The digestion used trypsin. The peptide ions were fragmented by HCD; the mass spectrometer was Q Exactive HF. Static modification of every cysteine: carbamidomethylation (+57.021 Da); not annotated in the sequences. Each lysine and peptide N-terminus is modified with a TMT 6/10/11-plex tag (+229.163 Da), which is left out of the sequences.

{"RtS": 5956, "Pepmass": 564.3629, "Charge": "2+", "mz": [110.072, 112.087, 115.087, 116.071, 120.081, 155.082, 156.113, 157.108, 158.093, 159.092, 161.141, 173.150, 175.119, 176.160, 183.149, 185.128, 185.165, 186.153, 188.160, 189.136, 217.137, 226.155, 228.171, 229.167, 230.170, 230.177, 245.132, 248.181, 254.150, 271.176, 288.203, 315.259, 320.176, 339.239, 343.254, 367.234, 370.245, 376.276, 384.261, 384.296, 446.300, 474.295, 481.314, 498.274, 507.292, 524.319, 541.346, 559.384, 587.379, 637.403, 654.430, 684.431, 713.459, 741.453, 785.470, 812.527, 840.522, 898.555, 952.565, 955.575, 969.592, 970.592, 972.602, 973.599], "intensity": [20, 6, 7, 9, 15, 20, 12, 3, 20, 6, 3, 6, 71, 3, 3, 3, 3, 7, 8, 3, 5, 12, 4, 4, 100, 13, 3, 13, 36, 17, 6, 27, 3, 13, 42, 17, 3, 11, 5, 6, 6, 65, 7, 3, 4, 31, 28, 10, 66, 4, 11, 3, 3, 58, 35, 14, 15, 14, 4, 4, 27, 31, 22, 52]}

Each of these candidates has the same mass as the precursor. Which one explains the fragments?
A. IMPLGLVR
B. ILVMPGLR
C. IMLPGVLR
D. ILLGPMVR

C.

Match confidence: 99%
Annotated peaks: immonium R-NH3 = 112.087; int(PG) = 155.082; y1-H2O = 157.108; y1-NH3 = 158.093; y1 = 175.119; int(ML-CO) = 217.137; whole tag = 230.170; int(ML) = 245.132; int(PGV) = 254.150; y5(2+) = 271.176; y2 = 288.203; a1 = 315.259; b1 = 343.254; int(LPGV) = 367.234; y3-NH3 = 370.245; a2 = 446.300; b2 = 474.295; y5-NH3 = 524.319; y5 = 541.346; a3 = 559.384; b3 = 587.379; y6-NH3 = 637.403; y6 = 654.430; b4 = 684.431; a5 = 713.459; b5 = 741.453; y7 = 785.470; a6 = 812.527; b6 = 840.522